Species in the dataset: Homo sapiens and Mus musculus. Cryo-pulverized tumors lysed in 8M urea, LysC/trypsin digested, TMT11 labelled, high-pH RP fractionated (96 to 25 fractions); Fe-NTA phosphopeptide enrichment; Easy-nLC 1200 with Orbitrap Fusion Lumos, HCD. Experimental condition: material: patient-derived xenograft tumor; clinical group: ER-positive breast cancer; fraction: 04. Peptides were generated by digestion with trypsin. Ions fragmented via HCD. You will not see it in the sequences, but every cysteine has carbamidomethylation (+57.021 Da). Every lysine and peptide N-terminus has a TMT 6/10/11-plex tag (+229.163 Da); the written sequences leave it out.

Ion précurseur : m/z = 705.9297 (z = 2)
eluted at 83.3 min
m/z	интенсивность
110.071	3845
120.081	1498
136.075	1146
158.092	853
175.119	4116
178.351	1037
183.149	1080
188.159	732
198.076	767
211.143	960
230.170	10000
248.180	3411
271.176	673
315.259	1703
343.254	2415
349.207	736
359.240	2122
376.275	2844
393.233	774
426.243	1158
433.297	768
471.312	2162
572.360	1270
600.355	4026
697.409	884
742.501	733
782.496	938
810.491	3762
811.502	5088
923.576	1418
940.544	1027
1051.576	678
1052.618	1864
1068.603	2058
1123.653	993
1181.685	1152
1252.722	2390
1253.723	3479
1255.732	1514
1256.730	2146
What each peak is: [(175.119, "y1"), (359.240, "y3"), (811.502, "y7"), (940.544, "y8"), (1068.603, "y9"), (343.254, "b1"), (471.312, "b2"), (600.355, "b3"), (697.409, "b4"), (810.491, "b5"), (923.576, "b6"), (1052.618, "b7"), (1123.653, "b8"), (158.092, "y1-NH3"), (271.176, "y2-NH3"), (1051.576, "y9-NH3"), (315.259, "a1"), (572.360, "a3"), (782.496, "a5"), (183.149, "int(PL-CO)"), (211.143, "int(PL)"), (230.170, "tag ion")]
Sequence: LQEPLLEALR, probability 99%
Elemental formula: C61[13C]4H112N15[15N]O18
Theoretical neutral mass: 1409.8445 Da
Error: +0.2 ppm
Share of listed intensity explained: 62%
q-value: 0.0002